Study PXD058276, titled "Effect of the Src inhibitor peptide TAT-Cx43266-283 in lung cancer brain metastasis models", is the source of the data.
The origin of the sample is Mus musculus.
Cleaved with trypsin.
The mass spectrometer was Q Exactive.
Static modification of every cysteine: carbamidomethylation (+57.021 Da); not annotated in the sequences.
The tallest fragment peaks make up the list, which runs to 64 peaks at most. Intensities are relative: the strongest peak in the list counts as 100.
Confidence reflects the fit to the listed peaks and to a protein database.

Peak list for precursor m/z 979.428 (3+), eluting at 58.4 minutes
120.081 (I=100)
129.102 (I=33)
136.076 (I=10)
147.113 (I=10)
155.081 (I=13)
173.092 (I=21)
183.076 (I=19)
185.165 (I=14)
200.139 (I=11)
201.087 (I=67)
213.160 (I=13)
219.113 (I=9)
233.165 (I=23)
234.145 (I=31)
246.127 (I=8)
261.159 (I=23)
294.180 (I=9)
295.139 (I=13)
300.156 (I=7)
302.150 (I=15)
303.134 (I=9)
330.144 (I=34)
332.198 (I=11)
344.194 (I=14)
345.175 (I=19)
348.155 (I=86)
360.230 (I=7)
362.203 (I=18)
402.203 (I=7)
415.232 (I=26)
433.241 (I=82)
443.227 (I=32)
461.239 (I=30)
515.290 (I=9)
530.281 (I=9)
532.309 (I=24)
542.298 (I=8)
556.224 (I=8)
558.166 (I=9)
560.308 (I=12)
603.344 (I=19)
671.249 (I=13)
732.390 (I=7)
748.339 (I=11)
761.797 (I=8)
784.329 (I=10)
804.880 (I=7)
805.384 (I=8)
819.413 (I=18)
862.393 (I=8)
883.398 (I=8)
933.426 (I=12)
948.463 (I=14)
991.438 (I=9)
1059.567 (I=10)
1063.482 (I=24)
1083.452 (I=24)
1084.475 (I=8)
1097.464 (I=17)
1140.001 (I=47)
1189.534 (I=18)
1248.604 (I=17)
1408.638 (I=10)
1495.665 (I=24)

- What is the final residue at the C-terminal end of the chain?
  Lysine, i.e. K.

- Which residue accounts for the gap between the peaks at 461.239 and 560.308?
  Observed 99.069, residue mass 99.068, matched to valine (V).

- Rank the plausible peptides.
  EAFLVLS[Phospho]DEEDLSCGKDESEAVAQSK
Estimated probability: 0.99

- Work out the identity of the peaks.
  120.081 -> imm(F); 129.102 -> y1-H2O; 147.113 -> y1; 173.092 -> a2; 183.076 -> b2-H2O; 185.165 -> int. LV-CO; 201.087 -> b2; 213.160 -> int. LV; 219.113 -> int. AF; 233.165 -> int. FL-CO; 234.145 -> y2; 261.159 -> int. FL; 300.156 -> int. EAV; 330.144 -> b3-H2O; 332.198 -> int. AFL; 344.194 -> y3-H2O; 345.175 -> y3-NH3; 348.155 -> b3; 360.230 -> int. FLV; 362.203 -> y3; 415.232 -> y4-H2O; 433.241 -> y4; 443.227 -> b4-H2O; 461.239 -> b4; 532.309 -> y5; 542.298 -> b5-H2O; 560.308 -> b5; 603.344 -> y6; 732.390 -> y7; 748.339 -> y14²⁺; 804.880 -> y15²⁺; 805.384 -> y15²⁺+i; 819.413 -> y8; 862.393 -> y16²⁺; 948.463 -> y9; 991.438 -> y18²⁺; 1063.482 -> y10; 1083.452 -> y20-H3PO4²⁺; 1140.001 -> y21-H3PO4²⁺; 1189.534 -> y22-H3PO4²⁺; 1248.604 -> y12; 1408.638 -> y13; 1495.665 -> y14

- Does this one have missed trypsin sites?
  The missed-cleavage count is 1, with no cut after K16.

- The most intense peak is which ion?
  You are looking at imm(F) at m/z 120.081, which corresponds to the immonium ion of phenylalanine.

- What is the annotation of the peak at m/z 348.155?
  Ion b3 is the peak at m/z 348.155: the first 3 residues (EAF), charge 1+.

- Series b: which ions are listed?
  b2, b3, b4 and b5.